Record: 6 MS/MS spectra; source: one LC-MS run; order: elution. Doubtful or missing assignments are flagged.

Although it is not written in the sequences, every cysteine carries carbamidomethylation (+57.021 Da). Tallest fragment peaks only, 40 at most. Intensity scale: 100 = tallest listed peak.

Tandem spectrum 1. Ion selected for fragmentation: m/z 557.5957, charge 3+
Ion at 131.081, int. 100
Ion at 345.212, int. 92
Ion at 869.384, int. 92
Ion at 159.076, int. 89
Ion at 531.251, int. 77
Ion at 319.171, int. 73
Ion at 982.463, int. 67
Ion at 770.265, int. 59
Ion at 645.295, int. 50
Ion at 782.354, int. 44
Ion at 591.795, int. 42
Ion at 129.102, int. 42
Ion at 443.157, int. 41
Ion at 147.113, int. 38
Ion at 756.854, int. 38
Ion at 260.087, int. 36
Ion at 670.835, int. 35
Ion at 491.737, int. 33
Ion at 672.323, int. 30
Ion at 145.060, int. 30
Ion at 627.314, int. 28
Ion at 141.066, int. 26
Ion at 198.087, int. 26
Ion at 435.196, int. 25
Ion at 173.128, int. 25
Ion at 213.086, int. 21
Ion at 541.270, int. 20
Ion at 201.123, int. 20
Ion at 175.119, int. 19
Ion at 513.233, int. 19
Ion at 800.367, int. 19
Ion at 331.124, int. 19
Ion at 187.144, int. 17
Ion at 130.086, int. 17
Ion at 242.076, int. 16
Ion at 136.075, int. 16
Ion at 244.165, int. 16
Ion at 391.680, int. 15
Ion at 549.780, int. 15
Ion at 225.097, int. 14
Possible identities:
1) ASGN[+0.9840]SATVISHNPDSGR, 99%
Mass error: -0.2 ppm
Bond coverage: 13 of 16
Precursor neutral mass: 1669.765 Da
Assignments: y1 (175.119) | y3 (319.171) | y5 (531.251) | y6 (645.295) | y7 (782.354) | y7++ (391.680) | y8 (869.384) | y8++ (435.196) | y9 (982.463) | y9++ (491.737) | y10++ (541.270) | y11++ (591.795) | y12++ (627.314) | y13++ (670.835) | y15++ (756.854) | y16++ (800.367) | b2 (159.076) | b4 (331.124) | b2-H2O (141.066) | b3-H2O (198.087) | a2 (131.081) | internal SG (145.060) | internal TV-CO (173.128) | internal TV (201.123) | internal PD (213.086) | internal SH (225.097) | internal SGN[+0.9840]-H2O (242.076) | internal SGN[+0.9840] (260.087)

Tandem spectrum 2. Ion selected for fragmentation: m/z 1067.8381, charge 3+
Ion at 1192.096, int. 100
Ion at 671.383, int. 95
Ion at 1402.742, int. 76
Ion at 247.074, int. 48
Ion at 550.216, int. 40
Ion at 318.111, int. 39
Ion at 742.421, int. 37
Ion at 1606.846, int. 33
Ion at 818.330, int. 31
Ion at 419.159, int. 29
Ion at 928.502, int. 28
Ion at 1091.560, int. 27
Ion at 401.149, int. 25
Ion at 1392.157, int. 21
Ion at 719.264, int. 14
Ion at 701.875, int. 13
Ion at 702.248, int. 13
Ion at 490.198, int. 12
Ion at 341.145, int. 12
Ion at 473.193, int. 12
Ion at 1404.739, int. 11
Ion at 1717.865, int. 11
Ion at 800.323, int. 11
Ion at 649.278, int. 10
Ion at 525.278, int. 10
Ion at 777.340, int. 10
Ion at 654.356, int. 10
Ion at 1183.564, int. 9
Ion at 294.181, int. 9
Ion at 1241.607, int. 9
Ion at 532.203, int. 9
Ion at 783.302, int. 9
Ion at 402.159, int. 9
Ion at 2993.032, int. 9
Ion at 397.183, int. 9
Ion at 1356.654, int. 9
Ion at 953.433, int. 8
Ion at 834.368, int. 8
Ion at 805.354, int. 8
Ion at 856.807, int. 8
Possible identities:
1) MDATANDVPSSYDVQGFPTIYWAPANNKK picked at isotope +1, 90%
Bond coverage: 12 of 28
Precursor neutral mass: 3200.492 Da (M+1 peak)
Assignments: y6 (671.383) | y7 (742.421) | y8 (928.502) | y9 (1091.560) | y12 (1402.742) | y12++ (701.875) | y14 (1606.846) | y21++ (1192.096) | y22++ (1241.607) | b2 (247.074) | b3 (318.111) | b4 (419.159) | b5 (490.198) | b7 (719.264) | b8 (818.330) | y6-NH3 (654.356) | y15-NH3 (1717.865) | y21-NH3++ (1183.564) | b4-H2O (401.149) | b8-H2O (800.323) | internal PANN (397.183) | internal TAND (402.159) | internal PANNK (525.278) | internal PSSYD (550.216) | internal PSSYDV (649.278)

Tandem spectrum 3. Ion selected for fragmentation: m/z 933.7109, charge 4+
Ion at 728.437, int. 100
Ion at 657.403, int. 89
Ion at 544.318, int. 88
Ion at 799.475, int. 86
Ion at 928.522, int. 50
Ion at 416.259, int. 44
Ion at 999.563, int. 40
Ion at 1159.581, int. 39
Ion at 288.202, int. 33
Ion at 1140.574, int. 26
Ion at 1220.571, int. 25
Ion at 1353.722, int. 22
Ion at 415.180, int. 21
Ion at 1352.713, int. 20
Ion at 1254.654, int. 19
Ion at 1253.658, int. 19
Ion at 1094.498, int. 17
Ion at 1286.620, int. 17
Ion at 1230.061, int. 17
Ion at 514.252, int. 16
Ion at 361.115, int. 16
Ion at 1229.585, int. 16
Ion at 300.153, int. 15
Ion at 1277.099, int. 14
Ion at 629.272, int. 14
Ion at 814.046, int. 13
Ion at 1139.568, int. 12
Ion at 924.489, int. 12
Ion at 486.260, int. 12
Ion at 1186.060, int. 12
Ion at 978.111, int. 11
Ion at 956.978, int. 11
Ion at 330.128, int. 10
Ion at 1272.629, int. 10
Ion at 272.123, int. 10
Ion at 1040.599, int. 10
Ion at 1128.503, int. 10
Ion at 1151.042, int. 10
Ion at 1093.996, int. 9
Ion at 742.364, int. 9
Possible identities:
1) LADDVDLEQIGNETHGHVGADLASLCAEAALQQIR picked at isotope +2, 95%
Bond coverage: 17 of 34
Precursor neutral mass: 3730.814 Da (M+2 peak)
Assignments: y2 (288.202) | y3 (416.259) | y4 (544.318) | y5 (657.403) | y6 (728.437) | y7 (799.475) | y8 (928.522) | y9 (999.563) | y10 (1159.581) | b3 (300.153) | b4 (415.180) | b5 (514.252) | b6 (629.272) | b7 (742.364) | b21++ (1093.996) | b23++ (1186.060) | b24++ (1229.585) | y11-H2O (1254.654) | y24-NH3++ (1272.629) | b24-H2O++ (1220.571) | b25-H2O++ (1277.099) | internal AEA (272.123) | internal DDV (330.128) | internal CAE (361.115) | b21++ iso1 (1094.498)

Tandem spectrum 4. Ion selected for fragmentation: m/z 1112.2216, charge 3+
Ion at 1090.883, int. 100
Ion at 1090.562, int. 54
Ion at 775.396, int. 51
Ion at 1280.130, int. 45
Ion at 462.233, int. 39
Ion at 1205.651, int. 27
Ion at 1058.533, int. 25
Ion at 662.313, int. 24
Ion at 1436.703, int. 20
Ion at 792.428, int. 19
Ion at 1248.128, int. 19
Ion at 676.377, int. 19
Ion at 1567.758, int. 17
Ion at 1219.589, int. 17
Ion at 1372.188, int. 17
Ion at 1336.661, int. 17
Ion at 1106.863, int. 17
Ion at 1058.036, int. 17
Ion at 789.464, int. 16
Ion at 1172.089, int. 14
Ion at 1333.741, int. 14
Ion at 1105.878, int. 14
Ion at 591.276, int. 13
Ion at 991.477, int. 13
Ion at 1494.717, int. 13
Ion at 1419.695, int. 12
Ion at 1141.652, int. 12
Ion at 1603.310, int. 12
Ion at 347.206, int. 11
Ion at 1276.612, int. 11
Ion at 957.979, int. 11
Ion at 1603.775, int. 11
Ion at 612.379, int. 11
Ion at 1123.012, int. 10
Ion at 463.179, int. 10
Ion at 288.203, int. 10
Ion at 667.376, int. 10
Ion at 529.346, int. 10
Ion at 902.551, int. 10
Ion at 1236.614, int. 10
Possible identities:
1) KAFDEAISELDSLSEDSYKDSTLIM[+15.9949]QLLR picked at isotope +1, 98%
Bond coverage: 18 of 28
Precursor neutral mass: 3333.643 Da (M+1 peak)
Assignments: y2 (288.203) | y4 (529.346) | y5 (676.377) | y6 (789.464) | y7 (902.551) | y10 (1205.651) | y11 (1333.741) | y11++ (667.376) | y13++ (792.428) | y16++ (957.979) | y18++ (1058.036) | y20++ (1172.089) | y21++ (1236.614) | y22++ (1280.130) | y23++ (1336.661) | y24++ (1372.188) | y25++ (1436.703) | y27++ (1567.758) | b3 (347.206) | b4 (462.233) | b5 (591.276) | b6 (662.313) | b7 (775.396) | b9 (991.477) | b11 (1219.589) | b13 (1419.695) | y5-CH4SO (612.379) | y10-CH4SO (1141.652) | y22-CH4SO++ (1248.128) | precursor-H2O+++ (1105.878) | internal AFDE (463.179) | y18++ iso1 (1058.533)

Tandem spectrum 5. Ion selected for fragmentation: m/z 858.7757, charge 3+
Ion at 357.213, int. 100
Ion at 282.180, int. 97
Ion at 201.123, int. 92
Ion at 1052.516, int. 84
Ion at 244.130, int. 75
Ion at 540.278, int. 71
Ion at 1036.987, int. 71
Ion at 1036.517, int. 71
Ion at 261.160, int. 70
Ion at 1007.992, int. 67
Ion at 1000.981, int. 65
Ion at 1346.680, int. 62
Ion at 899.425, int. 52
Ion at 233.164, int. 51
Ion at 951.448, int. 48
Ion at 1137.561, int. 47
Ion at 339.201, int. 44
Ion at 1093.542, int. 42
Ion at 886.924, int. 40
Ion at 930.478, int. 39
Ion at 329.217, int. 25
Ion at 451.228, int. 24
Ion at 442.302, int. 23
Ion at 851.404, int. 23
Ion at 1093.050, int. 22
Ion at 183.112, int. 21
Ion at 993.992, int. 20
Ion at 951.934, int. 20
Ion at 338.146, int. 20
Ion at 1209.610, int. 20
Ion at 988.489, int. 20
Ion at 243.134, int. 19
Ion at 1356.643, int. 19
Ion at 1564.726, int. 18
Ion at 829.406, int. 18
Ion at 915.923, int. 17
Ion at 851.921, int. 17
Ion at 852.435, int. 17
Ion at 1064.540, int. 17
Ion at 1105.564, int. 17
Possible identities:
1) LSVGIEDTADLLHDIEQALHEALA picked at isotope +1, 90%
Bond coverage: 8 of 23
Precursor neutral mass: 2573.305 Da (M+1 peak)
Assignments: y5 (540.278) | y11 (1209.610) | y12 (1346.680) | y17++ (930.478) | y19++ (1052.516) | y21++ (1137.561) | b2 (201.123) | b4 (357.213) | b2-H2O (183.112) | b3-H2O (282.180) | b4-H2O (339.201) | a4 (329.217) | precursor-H2O+++ (852.435) | internal IE (243.134) | internal SVG (244.130) | internal HEA (338.146) | internal ALHE (451.228)

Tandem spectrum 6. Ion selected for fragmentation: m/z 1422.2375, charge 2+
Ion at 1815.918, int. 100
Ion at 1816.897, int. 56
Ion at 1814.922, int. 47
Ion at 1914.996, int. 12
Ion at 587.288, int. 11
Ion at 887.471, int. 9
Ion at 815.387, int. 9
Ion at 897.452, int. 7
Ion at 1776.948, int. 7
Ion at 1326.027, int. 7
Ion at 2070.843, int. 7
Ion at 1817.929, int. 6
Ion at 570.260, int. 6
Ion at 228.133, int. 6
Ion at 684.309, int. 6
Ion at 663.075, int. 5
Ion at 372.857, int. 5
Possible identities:
1) NLMDLIDLVPSLCEDLLSSIDQPLK picked at isotope +2, 60%
Precursor neutral mass: 2842.460 Da (M+2 peak)
Assignments: y8 (887.471) | y16 (1814.922) | b2 (228.133) | b5 (587.288) | b7 (815.387) | b5-NH3 (570.260) | y16 iso1 (1815.918)

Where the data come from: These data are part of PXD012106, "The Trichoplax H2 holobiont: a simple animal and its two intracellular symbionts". Taxonomy: Trichoplax sp. H2. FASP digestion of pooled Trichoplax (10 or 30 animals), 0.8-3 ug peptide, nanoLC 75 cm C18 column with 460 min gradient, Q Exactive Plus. The proteins were cleaved with trypsin. Tandem mass spectra were obtained by HCD.